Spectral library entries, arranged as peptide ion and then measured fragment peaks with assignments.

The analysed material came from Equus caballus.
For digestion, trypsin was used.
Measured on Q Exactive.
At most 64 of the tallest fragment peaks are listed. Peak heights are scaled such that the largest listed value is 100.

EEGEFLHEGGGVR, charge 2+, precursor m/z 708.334
711.3542 , 100 = y7
187.0718 , 78 = int EG
574.2955 , 68 = y6
445.2533 , 61 = y5
110.0718 , 57 = immonium H
136.0760 , 54
175.1192 , 48 = y1
824.4366 , 39 = y8
120.0812 , 38 = immonium F
102.0557 , 35 = a1
241.0824 , 35 = b2-H2O
231.0980 , 34 = a2
356.1809 , 33 = y7++
971.5043 , 28 = y9
298.1041 , 26 = b3-H2O
129.1029 , 24
1157.5653 , 19 = y11
334.1401 , 17 = int GEF
579.2908 , 17 = y11++
130.0867 , 16
427.1465 , 14 = b4-H2O
213.0875 , 14
170.0455 , 14
259.0928 , 13 = b2
267.1097 , 12 = int HE
Probability correct: 0.99

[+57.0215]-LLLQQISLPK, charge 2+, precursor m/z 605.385
143.1182 , 100 = a1
256.2023 , 56 = a2
244.1660 , 24 = y2
284.1974 , 13 = b2
370.2092 , 10 = int LQQ
242.1502 , 10 = int LQ
211.1809 , 8
257.1248 , 7 = int QQ
926.5677 , 7 = y8
129.1026 , 5 = y1-H2O
422.2038 , 5
444.2827 , 5 = y4
147.1132 , 5 = y1
226.1553 , 5 = y2-H2O
552.3159 , 5
311.1719 , 4 = int QIS-H2O
101.0716 , 4 = immonium Q
439.2306 , 4
353.1823 , 4
813.4844 , 3 = y7
424.2561 , 3
357.2505 , 3 = y3
240.0984 , 3
239.1756 , 3
483.2932 , 3 = int LLQQ
685.4245 , 3 = y6
183.1860 , 3
329.1825 , 3 = int QIS
570.3258 , 2
296.1974 , 2
557.3651 , 2 = y5
199.1808 , 2 = int LL-CO
120.0814 , 2
131.1183 , 2
535.2873 , 2
796.4563 , 2 = y7-NH3
110.0718 , 2
214.1554 , 2 = int LQ-CO
130.0866 , 2 = y1-NH3
163.1119 , 2
397.2817 , 2 = b3
440.2123 , 2
665.3979 , 2
225.1240 , 2
136.0760 , 2
325.1876 , 2
239.1146 , 2
355.2347 , 2 = int LLQ
146.0926 , 1
668.3964 , 1 = y6-NH3
442.2668 , 1 = int QISL
1039.6501 , 1 = y9
457.2415 , 1 = int QQIS
683.4086 , 1
129.0662 , 1
421.2203 , 1
155.1183 , 1
534.3044 , 1
197.1288 , 1
352.1985 , 1
227.1761 , 1 = int LL
398.2410 , 1 = y7-H2O++
279.1705 , 1
259.1770 , 1
Probability correct: 0.90